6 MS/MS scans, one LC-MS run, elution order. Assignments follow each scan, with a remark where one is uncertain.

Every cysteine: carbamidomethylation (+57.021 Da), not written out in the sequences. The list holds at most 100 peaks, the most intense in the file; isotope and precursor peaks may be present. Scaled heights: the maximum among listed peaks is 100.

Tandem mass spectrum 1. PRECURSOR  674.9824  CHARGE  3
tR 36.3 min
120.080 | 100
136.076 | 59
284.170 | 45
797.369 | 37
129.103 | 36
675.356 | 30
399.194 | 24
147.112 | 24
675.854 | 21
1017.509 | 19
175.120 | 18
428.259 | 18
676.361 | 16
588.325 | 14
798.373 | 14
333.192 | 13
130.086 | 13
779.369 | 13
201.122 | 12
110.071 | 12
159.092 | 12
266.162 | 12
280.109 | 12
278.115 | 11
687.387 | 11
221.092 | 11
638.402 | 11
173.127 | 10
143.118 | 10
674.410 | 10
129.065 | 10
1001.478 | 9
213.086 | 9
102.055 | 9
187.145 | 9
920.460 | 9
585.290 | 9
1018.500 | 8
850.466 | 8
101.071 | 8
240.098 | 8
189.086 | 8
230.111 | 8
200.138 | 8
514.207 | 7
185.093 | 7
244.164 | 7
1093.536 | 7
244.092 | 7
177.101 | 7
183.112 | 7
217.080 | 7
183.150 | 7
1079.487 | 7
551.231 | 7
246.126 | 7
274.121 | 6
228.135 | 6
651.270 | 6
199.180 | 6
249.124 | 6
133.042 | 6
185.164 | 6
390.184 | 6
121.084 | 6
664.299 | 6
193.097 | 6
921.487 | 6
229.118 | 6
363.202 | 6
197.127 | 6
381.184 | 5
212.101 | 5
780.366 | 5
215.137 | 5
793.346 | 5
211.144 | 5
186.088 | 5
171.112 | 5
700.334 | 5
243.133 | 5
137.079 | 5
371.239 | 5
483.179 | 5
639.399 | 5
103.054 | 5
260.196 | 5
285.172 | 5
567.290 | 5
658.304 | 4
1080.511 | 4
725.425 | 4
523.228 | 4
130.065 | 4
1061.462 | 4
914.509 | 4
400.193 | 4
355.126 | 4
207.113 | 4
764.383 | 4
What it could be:
1) YGGLCLETQGFPDSVN[Deamidated]HK (high, 95%)
PTMs: deamidation on N16
Ions assigned: 147.11 y1; 284.17 y2; 399.19 y3; 585.29 y5; 700.33 y6; 797.37 y7; 1001.48 y9; 221.09 b2; 278.12 b3; 551.23 b5; 664.30 b6; 793.35 b7; 1079.49 b10; 129.10 y1-H2O; 130.09 y1-NH3; 266.16 y2-H2O; 381.18 y3-H2O; 567.29 y5-H2O; 779.37 y7-H2O; 390.18 y7-H2O²⁺; 1061.46 b10-H2O; 193.10 a2; 523.23 a5; 143.12 int(GL-CO); 171.11 int(GL); 185.09 int(PD-CO); 186.09 int(QG); 212.10 int(TQ-H2O); 213.09 int(PD); 215.14 int(LE-CO); 228.14 int(GGL); 230.11 int(TQ); 243.13 int(LE); 246.13 int(LC-CO); 274.12 int(LC); 651.27 int(PDSVN[Deamidated]H); 101.07 immonium Q; 102.06 immonium E; 110.07 immonium H; 120.08 immonium F; 133.04 immonium C(cam); 136.08 immonium Y; 121.08 immonium F iso1; 137.08 immonium Y iso1; 285.17 y2 iso1; 400.19 y3 iso1; 780.37 y7-H2O iso1; 798.37 y7 iso1

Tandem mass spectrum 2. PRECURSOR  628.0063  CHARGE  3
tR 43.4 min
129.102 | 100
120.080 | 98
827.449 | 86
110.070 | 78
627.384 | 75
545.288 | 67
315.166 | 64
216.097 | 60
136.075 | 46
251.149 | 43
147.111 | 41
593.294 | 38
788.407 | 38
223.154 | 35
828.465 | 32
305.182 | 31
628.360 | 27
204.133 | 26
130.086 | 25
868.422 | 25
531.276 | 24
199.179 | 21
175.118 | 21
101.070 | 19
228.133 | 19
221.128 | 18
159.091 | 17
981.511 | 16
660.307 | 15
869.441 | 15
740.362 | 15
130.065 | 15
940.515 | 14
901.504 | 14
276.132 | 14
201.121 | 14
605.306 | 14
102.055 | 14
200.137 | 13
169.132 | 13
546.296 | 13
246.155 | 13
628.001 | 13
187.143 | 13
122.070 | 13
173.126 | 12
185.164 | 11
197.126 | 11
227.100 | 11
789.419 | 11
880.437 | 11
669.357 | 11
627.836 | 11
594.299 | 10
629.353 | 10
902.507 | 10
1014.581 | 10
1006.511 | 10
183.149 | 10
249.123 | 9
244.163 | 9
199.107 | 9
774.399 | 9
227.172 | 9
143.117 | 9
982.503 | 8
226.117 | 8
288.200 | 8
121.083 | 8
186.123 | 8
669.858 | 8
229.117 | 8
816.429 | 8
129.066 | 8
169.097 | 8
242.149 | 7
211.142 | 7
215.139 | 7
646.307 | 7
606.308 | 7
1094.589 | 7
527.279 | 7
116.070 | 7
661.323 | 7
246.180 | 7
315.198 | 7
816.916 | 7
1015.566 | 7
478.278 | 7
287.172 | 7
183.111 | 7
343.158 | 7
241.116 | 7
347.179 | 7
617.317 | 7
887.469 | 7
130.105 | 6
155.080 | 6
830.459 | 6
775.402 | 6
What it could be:
1) HLNLDFQLIKDPE[Methyl]TGK (high, 90%)
PTMs: methylation on E13
Ions assigned: 147.11 y1; 204.13 y2; 305.18 y3; 545.29 y5; 660.31 y6; 788.41 y7; 901.50 y8; 1014.58 y9; 816.43 y14²⁺; 251.15 b2; 478.28 b4; 593.29 b5; 740.36 b6; 868.42 b7; 981.51 b8; 1094.59 b9; 669.36 b11²⁺; 129.10 y1-H2O; 130.09 y1-NH3; 186.12 y2-H2O; 287.17 y3-H2O; 527.28 y5-H2O; 347.18 b3-H2O; 223.15 a2; 628.00 prec³⁺; 343.16 int(NLD); 101.07 immonium Q; 110.07 immonium H; 120.08 immonium F; 121.08 immonium F iso1; 130.11 y1-H2O iso1; 546.30 y5 iso1; 594.30 b5 iso1; 669.86 b11²⁺ iso1; 902.51 y8 iso1

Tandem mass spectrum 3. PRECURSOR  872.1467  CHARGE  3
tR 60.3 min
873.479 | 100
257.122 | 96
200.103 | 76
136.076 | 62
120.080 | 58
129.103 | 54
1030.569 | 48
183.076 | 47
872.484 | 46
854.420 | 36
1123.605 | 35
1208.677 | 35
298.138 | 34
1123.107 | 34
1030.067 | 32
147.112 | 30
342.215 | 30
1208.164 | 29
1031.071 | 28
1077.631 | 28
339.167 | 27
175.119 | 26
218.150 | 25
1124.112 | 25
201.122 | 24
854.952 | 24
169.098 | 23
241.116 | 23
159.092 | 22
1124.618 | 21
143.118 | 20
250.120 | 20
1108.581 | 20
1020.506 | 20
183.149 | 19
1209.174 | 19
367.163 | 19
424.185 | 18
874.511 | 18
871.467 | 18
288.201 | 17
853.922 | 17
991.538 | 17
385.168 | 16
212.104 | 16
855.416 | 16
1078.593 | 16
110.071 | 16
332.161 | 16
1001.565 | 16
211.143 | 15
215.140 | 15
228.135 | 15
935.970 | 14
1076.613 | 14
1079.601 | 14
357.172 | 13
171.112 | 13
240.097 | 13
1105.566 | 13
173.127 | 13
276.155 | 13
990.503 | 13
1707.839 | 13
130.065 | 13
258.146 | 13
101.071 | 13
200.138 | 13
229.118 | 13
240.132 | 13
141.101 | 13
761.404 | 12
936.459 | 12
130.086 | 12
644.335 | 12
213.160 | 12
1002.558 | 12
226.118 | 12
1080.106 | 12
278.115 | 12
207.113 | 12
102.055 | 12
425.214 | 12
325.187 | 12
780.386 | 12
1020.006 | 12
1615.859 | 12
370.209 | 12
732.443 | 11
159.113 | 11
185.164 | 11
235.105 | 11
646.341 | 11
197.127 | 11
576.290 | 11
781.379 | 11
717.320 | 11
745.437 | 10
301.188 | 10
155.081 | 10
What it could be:
1) AQGLSVGSSLVEEDKLE[Methyl]LATELLAK (very low, 10%)
2) AQGLSVGSSLVE[Methyl]EDKLELATELLAK (very low, 10%)
3) AQGLSVGSSLVEE[Methyl]DKLELATELLAK (very low, 10%)
Ions assigned for the leading candidate: 147.11 y1; 218.15 y2; 745.44 y7; 1615.86 y14; 1001.57 y18²⁺; 1030.07 y19²⁺; 1123.11 y21²⁺; 1208.16 y23²⁺; 200.10 b2; 257.12 b3; 370.21 b4; 129.10 y1-H2O; 130.09 y1-NH3; 200.14 y2-H2O; 201.12 y2-NH3; 183.08 b2-NH3; 240.10 b3-NH3; 342.22 a4; 240.13 int(GLS-H2O); 258.15 int(GLS); 101.07 immonium Q; 102.06 immonium E; 1030.57 y19²⁺ iso1; 1031.07 y19²⁺ iso2; 1123.61 y21²⁺ iso1; 1124.11 y21²⁺ iso2; 1124.62 y21²⁺ iso3

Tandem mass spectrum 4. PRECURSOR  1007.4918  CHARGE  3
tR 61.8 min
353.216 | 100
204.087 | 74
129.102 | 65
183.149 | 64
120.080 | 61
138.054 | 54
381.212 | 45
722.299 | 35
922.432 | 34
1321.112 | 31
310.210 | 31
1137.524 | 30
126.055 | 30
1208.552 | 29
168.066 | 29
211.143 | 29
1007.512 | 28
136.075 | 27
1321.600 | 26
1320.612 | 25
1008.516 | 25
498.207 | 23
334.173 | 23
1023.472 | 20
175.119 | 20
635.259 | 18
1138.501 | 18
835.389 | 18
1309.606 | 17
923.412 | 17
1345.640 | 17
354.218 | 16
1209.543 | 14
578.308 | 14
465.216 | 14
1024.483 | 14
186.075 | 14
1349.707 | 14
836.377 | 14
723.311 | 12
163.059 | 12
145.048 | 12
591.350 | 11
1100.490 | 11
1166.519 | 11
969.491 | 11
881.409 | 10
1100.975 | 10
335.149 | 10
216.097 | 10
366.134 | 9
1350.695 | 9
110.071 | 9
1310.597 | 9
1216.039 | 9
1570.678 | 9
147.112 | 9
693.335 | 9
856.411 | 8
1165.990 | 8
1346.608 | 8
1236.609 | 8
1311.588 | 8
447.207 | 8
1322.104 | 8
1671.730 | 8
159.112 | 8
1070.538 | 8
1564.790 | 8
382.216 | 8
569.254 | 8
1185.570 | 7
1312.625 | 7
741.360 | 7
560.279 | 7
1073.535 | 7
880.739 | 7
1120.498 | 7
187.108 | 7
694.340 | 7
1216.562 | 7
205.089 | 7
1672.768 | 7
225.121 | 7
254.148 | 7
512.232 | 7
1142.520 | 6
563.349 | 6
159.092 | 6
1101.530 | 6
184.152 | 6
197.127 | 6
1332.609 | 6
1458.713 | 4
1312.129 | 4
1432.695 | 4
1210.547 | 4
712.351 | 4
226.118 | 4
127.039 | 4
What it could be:
1) E[Dehydrated]LGVPIVMHDYLTGGFTANTSLSHYCR (high, 85%)
PTMs: dehydration on E1
Protein: Ribulose bisphosphate carboxylase large chain (rbcL, O03042)
Ions assigned: 175.12 y1; 335.15 y2; 498.21 y3; 635.26 y4; 722.30 y5; 835.39 y6; 922.43 y7; 1023.47 y8; 512.23 y8²⁺; 1137.52 y9; 569.25 y9²⁺; 1208.55 y10; 1309.61 y11; 1570.68 y14; 1671.73 y15; 836.38 y15²⁺; 1100.49 y19²⁺; 1320.61 y23²⁺; 225.12 b2; 381.21 b4; 591.35 b6; 1073.54 b10; 1236.61 b11; 1349.71 b12; 1564.79 b15; 856.41 b16²⁺; 1120.50 y9-NH3; 1312.13 y23-NH3²⁺; 197.13 a2; 254.15 a3; 353.22 a4; 216.10 int(TGG); 310.21 int(VPI); 578.31 int(PIVMH); 693.34 int(PIVMHD); 110.07 immonium H; 120.08 immonium F; 136.08 immonium Y; 354.22 a4 iso1; 382.22 b4 iso1; 694.34 int(PIVMHD) iso1; 1024.48 y8 iso1; 1312.63 y23-NH3²⁺ iso1; 1321.11 y23²⁺ iso1

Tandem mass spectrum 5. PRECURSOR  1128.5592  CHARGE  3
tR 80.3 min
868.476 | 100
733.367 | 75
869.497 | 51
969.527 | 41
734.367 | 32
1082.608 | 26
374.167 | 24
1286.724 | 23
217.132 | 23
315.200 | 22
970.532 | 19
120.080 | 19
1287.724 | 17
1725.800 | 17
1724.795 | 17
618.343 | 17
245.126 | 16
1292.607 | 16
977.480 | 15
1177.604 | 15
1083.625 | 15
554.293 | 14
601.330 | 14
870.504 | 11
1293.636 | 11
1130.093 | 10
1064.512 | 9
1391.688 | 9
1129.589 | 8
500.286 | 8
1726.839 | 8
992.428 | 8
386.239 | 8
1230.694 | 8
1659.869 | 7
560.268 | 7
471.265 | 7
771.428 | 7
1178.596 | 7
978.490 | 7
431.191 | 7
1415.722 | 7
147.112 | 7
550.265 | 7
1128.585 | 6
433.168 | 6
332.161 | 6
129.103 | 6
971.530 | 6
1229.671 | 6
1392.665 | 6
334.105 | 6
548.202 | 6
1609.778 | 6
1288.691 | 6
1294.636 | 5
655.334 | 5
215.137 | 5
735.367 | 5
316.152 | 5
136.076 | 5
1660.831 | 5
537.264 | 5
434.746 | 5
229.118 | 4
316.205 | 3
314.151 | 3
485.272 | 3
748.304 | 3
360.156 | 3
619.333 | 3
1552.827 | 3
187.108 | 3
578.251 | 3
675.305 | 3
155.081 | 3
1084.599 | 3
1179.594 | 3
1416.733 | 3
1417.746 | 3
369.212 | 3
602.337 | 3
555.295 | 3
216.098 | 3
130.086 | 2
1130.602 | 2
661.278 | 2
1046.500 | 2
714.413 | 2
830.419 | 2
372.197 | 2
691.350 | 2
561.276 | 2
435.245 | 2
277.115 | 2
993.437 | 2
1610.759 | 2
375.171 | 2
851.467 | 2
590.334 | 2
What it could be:
1) RTNVFDPFSLDVW[Dioxidation]DPFEGFLTPGLTNAPAK (high, 90%)
PTMs: dioxidation on W13
Ions assigned: 147.11 y1; 315.20 y3; 386.24 y4; 500.29 y5; 601.33 y6; 714.41 y7; 771.43 y8; 868.48 y9; 434.75 y9²⁺; 969.53 y10; 485.27 y10²⁺; 1082.61 y11; 1229.67 y12; 1286.72 y13; 1415.72 y14; 1659.87 y16; 372.20 b3; 471.27 b4; 618.34 b5; 733.37 b6; 830.42 b7; 977.48 b8; 1064.51 b9; 1177.60 b10; 1292.61 b11; 1391.69 b12; 1609.78 b13; 1724.80 b14; 129.10 y1-H2O; 130.09 y1-NH3; 369.21 y4-NH3; 851.47 y9-NH3; 1046.50 b9-H2O; 1610.76 b29-NH3²⁺; 155.08 int(PG); 215.14 int(LT); 216.10 int(TN); 217.13 int(PF-CO); 229.12 int(LD); 245.13 int(PF); 277.12 int(FE); 314.15 int(PFS-H2O); 316.15 int(SLD); 332.16 int(PFS); 334.11 int(W[Dioxidation]D); 360.16 int(FDP); 374.17 int(PFE); 431.19 int(PFEG); 433.17 int(DVW[Dioxidation]); 554.29 int(PGLTNA); 560.27 int(PFSLD); 120.08 immonium F; 316.21 y3 iso1; 375.17 int(PFE) iso1; 435.25 y9²⁺ iso1; 555.30 int(PGLTNA) iso1; 561.28 int(PFSLD) iso1; 602.34 y6 iso1; 734.37 b6 iso1; 735.37 b6 iso2; 970.53 y10 iso1; 971.53 y10 iso2; 978.49 b8 iso1; 1287.72 y13 iso1; 1416.73 y14 iso1; 1417.75 y14 iso2; 1725.80 b14 iso1

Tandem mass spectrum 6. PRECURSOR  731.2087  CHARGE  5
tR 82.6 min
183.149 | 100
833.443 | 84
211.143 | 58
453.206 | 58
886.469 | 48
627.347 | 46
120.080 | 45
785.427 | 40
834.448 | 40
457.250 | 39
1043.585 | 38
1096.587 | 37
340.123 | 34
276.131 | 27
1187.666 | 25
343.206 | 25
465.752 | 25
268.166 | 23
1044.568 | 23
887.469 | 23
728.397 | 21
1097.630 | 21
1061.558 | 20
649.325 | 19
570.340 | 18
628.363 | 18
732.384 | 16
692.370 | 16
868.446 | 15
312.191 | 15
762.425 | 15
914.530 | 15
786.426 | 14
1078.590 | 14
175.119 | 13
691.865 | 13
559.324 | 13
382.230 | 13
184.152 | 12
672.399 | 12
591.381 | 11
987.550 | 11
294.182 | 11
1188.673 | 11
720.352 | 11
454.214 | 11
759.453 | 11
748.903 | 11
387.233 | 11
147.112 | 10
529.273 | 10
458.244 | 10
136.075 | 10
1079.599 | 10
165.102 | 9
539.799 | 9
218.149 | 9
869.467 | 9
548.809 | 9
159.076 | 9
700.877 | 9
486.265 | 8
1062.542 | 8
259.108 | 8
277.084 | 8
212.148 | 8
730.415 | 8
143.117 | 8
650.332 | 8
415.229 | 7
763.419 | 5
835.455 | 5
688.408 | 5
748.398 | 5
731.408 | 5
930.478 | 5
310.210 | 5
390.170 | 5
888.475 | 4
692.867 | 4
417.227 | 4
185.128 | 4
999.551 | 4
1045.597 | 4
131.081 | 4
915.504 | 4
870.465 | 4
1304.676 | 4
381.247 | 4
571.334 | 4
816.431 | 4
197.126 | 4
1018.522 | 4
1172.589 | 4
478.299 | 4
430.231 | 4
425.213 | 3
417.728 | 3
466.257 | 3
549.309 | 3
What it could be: no peptide assigned

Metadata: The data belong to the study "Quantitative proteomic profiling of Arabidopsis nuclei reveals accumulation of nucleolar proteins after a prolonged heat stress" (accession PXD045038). Sample species: Arabidopsis thaliana. Percoll-gradient nuclei isolation from seedlings; nuclear proteins stacked in SDS-PAGE gel, in-gel trypsin digestion; nanoAcquity nanoLC coupled to Q Exactive Plus, data-dependent acquisition, label-free XIC quantification (Proline). Sample conditions: strain: Col-0; material: seedling nuclei; time: 15-day-old seedlings; medium: MS medium with 1% sucrose; extract: nuclear protein extract. Protease: trypsin. Acquisition was done on Q Exactive Plus.